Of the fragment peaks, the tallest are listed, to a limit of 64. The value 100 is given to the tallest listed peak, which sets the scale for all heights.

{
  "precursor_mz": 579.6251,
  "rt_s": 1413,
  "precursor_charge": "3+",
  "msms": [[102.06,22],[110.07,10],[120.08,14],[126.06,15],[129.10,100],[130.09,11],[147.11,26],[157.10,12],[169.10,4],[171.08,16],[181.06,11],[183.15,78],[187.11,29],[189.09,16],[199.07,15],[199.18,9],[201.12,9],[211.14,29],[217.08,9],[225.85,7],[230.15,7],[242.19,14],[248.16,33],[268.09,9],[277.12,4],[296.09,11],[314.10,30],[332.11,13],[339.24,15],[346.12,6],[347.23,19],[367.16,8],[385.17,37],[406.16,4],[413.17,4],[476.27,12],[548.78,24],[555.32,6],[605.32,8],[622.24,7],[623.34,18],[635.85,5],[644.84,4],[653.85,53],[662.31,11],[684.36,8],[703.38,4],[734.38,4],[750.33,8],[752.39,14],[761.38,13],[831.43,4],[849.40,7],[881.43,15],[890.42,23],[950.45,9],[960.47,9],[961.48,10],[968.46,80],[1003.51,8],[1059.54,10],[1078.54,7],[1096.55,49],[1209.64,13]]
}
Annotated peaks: 102.06 a1 | 120.08 immonium F | 129.10 y1-H2O | 130.09 y1-NH3 | 147.11 y1 | 183.15 PL-CO internal | 189.09 a2 | 199.07 b2-H2O | 201.12 VT internal | 211.14 PL internal | 217.08 b2 | 230.15 y2-H2O | 242.19 LK internal | 248.16 y2 | 277.12 EF internal | 314.10 b3-H2O | 332.11 b3 | 339.24 PLK internal | 346.12 SEE internal | 347.23 y3 | 406.16 EEF internal | 413.17 b4-H2O | 476.27 y4 | 548.78 y9 2+ | 555.32 PLKSE internal | 605.32 y10 2+ | 623.34 y5 | 644.84 y11-H2O 2+ | 653.85 y11 2+ | 684.36 PLKSEE internal | 703.38 y12 2+ | 734.38 y6-H2O | 752.39 y6 | 881.43 y7 | 950.45 y8-H2O | 968.46 y8 | 1078.54 y9-H2O | 1096.55 y9 | 1209.64 y10
Call: ESDVPLKSEEFEVTK [0.99]
PTMs: none
Chemical formula: C76H121N17O29
Precursor mass error: +1.1 ppm
Explained intensity: 73%
Protein match: Myeloid-derived growth factor (Mydgf, Q9CPT4)
Position in protein: 124-138
Taxon: Mus musculus
Precursor neutral mass: 1735.853 Da
Order taken from the database: E1-S2

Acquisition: Sample from Mus musculus. Experimental condition: strain: NIH3T3; material: cell lysate; extract: biotinylated 20(S)-hydroxycholesterol probe pulldown. Proteins were digested with trypsin. The fragments were produced by HCD.